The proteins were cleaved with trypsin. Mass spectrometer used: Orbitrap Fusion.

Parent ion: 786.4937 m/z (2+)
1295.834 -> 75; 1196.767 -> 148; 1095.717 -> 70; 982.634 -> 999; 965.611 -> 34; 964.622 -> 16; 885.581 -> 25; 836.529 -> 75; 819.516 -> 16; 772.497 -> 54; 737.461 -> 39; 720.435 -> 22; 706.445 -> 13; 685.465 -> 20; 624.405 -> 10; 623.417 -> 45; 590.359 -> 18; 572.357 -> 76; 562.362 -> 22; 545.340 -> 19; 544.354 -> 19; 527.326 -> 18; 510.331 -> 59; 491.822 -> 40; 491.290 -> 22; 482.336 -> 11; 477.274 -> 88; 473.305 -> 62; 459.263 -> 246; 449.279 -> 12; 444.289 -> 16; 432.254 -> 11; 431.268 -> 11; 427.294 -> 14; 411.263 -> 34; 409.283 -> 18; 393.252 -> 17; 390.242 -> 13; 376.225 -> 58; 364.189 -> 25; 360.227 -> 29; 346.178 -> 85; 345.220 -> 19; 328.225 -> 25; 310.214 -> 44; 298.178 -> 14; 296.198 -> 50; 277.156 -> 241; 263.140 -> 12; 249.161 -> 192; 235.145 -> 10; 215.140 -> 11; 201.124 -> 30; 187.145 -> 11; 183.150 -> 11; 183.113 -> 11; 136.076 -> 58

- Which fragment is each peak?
  - 360.23: y3 +NVK
- 473.31: y4 +L
- 685.47: y6 +LV
- 772.50: y7 +S
- 885.58: y8 +L
- 982.63: y9 +P
- 491.82: y9²⁺
- 1095.72: y10 +I
- 1196.77: y11 +T
- 1295.83: y12 +V
- 277.16: b2 +LY
- 376.23: b3 +V
- 477.27: b4 +T
- 590.36: b5 +I
- 964.62: y9-H2O
- 965.61: y9-NH3
- 459.26: b4-H2O
- 249.16: a2
- 449.28: a4
- 562.36: a5
- 183.11: int VT-H2O
- 187.15: int TI-CO
- 201.12: int VT
- 215.14: int TI
- 235.15: int YV-CO
- 263.14: int YV
- 298.18: int PLS
- 346.18: int YVT-H2O
- 364.19: int YVT
- 411.26: int VTIP
- 510.33: int PLSLV
- 623.42: int PLSLVL
- 136.08: Y immonium

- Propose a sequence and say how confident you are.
  LYVTIPLSLVLNVK
ID confidence: high
Other candidates: -

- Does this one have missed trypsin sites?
  Zero.

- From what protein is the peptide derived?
  BPI fold-containing family A member 1 (BPIFA1, Q5XW65), residues 123 to 136.

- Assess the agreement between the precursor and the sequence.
  Since the calculated m/z is 786.4922, the error works out to +1.9 ppm.

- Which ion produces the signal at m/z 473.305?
  The signal at m/z 473.305 is annotated y4: the last 4 residues (LNVK), charge 1+.